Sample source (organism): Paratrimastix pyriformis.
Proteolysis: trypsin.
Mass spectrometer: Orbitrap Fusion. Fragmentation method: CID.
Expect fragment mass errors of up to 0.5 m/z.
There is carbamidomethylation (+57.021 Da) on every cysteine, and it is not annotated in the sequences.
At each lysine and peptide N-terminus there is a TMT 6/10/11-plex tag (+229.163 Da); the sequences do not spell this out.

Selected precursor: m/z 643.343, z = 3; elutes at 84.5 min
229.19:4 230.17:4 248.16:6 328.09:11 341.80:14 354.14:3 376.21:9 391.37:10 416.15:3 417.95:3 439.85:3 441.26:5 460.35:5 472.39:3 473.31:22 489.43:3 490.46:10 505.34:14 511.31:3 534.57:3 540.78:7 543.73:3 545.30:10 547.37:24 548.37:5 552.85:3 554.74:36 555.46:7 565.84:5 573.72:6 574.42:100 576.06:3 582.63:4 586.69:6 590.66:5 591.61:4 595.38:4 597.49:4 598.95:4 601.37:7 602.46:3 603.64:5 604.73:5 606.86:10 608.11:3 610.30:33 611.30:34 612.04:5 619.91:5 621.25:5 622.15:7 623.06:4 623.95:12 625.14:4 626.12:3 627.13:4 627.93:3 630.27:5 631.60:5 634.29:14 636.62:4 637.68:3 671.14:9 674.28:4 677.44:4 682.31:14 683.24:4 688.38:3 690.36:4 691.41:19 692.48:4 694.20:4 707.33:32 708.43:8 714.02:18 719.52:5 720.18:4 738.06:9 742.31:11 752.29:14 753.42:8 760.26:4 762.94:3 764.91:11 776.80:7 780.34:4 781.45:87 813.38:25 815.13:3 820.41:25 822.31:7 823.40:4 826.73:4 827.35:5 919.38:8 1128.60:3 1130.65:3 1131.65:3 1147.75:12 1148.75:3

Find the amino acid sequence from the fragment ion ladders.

Charge 3+ and m/z 643.343 put the neutral mass of the precursor at 1927.007 Da.

For the y series, read from the C-terminus and start from water plus a proton (19.018):
y1 376.21: +357.19 = K(+229.16)
y2 490.46: +114.25 = N
y3 547.37: +56.91 = G
y4 707.33: +159.96 = C(+57.02)
y5 820.41: +113.08 = L/I
y6 919.38: +98.97 = V
y8 1147.75: +228.37 = a mass that would fit D + L/I, or E + V, or M + P, or N + N
What remains between the final y ion and the whole peptide (MH+)? 780.26 = a gap, left open

From the N-terminus, the b series, with one proton (1.007) as its origin:
b 416.15: +415.14 = a mass that would fit W, or A + D, or E + G, or S + V, after taking off the terminal +229.16
b 545.30: +129.15 = E
b 682.31: +137.01 = H
b 781.45: +99.14 = V

Putting the steps together: <gap 415.14>EHV<gap 228.37>VLCGNK. This is not a full sequence. I and L are not distinguished.

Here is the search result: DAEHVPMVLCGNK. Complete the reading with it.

- (tmt)-DA: calculated 415.227, observed 415.14
- PM: calculated 228.093, observed 228.37
The peptide's calculated mass is 1927.006 Da.

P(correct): 0.99
Ions assigned: 574.42 = y8(2+), 781.45 = b5, 554.74 = b8(2+), 611.30 = b9(2+), 707.33 = y4, 820.41 = y5, 547.37 = y3, 473.31 = y2-NH3, 691.41 = b10(2+), 682.31 = b4, 505.34 = b7(2+) or y11(3+), 341.80 = b4(2+), 623.95 = y9(2+), 1147.75 = y8, 490.46 = y2, 391.37 = b5(2+), 545.30 = b3, 376.21 = y1, 919.38 = y6, 708.43 = y4 iso1, 548.37 = y3 iso1, 683.24 = b4 iso1, 416.15 = b2, 1148.75 = y8 iso1